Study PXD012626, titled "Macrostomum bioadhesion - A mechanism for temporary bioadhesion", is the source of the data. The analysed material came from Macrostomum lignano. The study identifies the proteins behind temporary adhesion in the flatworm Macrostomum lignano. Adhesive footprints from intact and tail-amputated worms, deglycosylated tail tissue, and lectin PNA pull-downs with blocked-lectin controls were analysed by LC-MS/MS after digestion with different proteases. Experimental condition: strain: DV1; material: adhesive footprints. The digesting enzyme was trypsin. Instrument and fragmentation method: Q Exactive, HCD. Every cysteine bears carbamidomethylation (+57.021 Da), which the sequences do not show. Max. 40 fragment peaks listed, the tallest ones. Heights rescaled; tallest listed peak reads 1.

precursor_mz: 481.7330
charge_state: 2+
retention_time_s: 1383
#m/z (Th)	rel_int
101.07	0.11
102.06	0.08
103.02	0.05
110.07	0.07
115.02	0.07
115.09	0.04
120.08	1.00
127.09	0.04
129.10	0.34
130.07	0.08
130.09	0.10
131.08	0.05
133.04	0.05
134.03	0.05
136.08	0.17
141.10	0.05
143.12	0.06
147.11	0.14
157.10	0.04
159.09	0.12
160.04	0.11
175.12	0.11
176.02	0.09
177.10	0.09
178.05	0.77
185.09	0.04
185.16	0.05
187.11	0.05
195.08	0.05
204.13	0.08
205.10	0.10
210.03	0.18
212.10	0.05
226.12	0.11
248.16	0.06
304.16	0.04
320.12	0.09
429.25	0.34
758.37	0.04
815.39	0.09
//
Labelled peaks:
y1	147.11
y2	204.13
y4	429.25
y7	758.37
y8	815.39
b2	205.10
b3	320.12
y1-H2O	129.10
y1-NH3	130.09
y2-NH3	187.11
a2	177.10
int PQ	226.12
imm. Q	101.07
imm. F	120.08
Best hit: FGDVDPQGK
How sure: confident, 99%
Modifications: none
Chemical formula: C42H63N11O15
Precursor error: +1.0 ppm
Backbone bonds with an ion: 6 of 8
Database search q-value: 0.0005
Protein match: Arginine kinase (A0A1I8GDQ9)
Precursor neutral mass: 961.451 Da